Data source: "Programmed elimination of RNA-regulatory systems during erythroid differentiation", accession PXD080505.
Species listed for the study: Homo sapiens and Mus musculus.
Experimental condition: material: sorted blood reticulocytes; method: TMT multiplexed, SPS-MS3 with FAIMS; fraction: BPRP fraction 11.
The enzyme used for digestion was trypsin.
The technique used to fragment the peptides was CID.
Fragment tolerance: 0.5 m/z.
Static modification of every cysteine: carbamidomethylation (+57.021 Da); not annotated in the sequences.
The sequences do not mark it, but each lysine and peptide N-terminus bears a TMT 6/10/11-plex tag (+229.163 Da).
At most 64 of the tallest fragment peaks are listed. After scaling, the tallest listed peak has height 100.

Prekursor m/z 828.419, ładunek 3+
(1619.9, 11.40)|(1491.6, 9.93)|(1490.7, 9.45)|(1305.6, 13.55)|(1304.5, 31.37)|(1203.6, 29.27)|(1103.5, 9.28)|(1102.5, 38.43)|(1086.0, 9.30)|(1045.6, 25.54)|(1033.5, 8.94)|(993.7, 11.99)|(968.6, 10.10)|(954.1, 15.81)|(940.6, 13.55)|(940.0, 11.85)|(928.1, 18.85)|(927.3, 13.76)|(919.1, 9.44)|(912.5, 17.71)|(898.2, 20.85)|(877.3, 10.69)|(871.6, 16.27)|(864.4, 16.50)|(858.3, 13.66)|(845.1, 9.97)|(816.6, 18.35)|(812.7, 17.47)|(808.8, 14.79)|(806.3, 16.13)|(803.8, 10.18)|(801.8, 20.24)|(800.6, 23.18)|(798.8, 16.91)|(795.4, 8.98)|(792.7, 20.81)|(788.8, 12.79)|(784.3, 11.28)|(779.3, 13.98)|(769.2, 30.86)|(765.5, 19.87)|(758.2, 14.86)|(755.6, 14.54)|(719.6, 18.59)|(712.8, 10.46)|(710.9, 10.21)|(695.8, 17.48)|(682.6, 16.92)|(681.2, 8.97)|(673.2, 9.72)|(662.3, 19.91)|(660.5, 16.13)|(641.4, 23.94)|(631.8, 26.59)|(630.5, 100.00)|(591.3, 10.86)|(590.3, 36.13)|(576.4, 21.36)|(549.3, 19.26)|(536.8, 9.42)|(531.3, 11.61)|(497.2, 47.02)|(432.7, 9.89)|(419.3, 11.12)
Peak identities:
  497.2 b7++
  531.3 b3+
  549.3 y5+
  590.3 b8++
  630.5 b4+
  710.9 b11-H2O++
  769.2 y7+
  858.3 b13++
  864.4 b6+
  993.7 b7+
  1033.5 y18++
  1045.6 y9+
  1102.5 y10+
  1103.5 y10+ 13C
  1203.6 y11+
  1304.5 y12+
  1305.6 y12+ 13C
  1490.7 y13+
  1491.6 y13+ 13C
  1619.9 y14+
Potential peptides:
  STLVPHEWTTGFEGYSLSSR | almost certain
PTMs: only the fixed ones; Elemental formula: C109[13C]4H168N27[15N]O35; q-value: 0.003; Protein match: Cytokine receptor-like factor 3 (Crlf3, Q9Z2L7); Location: 270-289; Taxon: Mus musculus; Precursor neutral mass: 2482.235 Da; Residues the ladder does not order: S1-T2, P5-H6, F12-E13, G14-Y15, S16-R20